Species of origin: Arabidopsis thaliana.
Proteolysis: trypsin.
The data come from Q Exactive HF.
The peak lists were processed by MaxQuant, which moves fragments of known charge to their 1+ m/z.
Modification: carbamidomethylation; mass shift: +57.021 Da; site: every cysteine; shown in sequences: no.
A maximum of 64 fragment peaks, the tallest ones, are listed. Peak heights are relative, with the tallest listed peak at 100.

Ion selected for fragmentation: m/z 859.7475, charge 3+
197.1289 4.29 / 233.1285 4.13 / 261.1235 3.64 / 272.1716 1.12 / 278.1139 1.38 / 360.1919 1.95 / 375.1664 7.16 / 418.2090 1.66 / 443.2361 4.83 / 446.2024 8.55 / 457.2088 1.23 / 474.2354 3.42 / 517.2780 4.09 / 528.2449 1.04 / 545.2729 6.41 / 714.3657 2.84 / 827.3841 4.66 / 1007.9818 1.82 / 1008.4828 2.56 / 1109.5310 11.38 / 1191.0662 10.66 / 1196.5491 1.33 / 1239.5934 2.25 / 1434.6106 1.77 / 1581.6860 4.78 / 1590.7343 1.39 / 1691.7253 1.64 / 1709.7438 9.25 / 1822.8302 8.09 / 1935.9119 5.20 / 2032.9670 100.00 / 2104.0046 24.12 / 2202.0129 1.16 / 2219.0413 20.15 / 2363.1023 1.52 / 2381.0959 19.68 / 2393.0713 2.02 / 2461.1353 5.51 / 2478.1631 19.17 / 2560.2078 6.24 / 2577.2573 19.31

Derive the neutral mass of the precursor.
2576.221 Da, the result of (m/z minus 1.00728) times 3.

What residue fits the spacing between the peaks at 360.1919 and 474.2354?
Observed 114.0435, residue mass 114.0429, matched to asparagine (N).

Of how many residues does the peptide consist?
The peptide has 23 residues.

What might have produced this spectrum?
VPYNAPLIQFSSWMGGDRDGNPR
P(correct): 0.99

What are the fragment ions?
b2 (197.1289), int. PY-CO (233.1285), int. PY (261.1235), y2 (272.1716), int. YN (278.1139), b3 (360.1919), int. PYN (375.1664), y4 (443.2361), int. PYNA (446.2024), b4-NH3 (457.2088), b4 (474.2354), a5 (517.2780), b5-NH3 (528.2449), b5 (545.2729), y6 (714.3657), y18-H2O²⁺ (1007.9818), y18-NH3²⁺ (1008.4828), y20²⁺ (1109.5310), y21²⁺ (1191.0662), y22²⁺ (1239.5934), y13 (1434.6106), y14 (1581.6860), y15-H2O (1691.7253), y15 (1709.7438), y16 (1822.8302), y17 (1935.9119), y18 (2032.9670), y19 (2104.0046), y21-H2O (2363.1023), y21 (2381.0959), y22-NH3 (2461.1353), y22 (2478.1631)